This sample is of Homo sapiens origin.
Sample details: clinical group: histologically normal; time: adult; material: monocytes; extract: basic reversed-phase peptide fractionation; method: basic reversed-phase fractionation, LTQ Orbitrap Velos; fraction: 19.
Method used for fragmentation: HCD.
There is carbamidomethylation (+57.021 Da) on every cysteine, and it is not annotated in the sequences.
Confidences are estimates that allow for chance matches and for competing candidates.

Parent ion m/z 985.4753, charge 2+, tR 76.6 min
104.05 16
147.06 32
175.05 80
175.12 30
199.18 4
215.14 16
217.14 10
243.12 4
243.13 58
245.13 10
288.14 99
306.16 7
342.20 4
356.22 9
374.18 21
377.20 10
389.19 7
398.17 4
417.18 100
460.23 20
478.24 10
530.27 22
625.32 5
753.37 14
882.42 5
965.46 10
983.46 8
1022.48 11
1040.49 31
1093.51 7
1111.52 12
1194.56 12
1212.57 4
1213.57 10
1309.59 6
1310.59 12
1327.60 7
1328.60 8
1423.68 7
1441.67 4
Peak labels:
y1	175.12
y2	306.16
y3	377.20
y4	478.24
y5	625.32
y6	753.37
y7	882.42
y8	983.46
y9	1040.49
y10	1111.52
y11	1212.57
y12	1327.60
b1	175.05
b2	288.14
b3	417.18
b4	530.27
y4-H2O	460.23
y8-H2O	965.46
y9-H2O	1022.48
y10-H2O	1093.51
y11-H2O	1194.56
y12-H2O	1309.59
b12-NH3	1328.60
a1	147.06
a3	389.19
internal LE-CO	215.14
internal LE	243.13
internal ILD	342.20
internal LEI	356.22
Imm-M	104.05
Peptide candidates:
  (carb)-MLEILDTAGTEQFTAMR - 0.99
Elemental formula: C83H136N22O29S2
Calculated mass: 1968.9285 Da
Mass error: +3.8 ppm
Backbone bonds with an ion: 16 of 16
Neutral mass: 1968.936 Da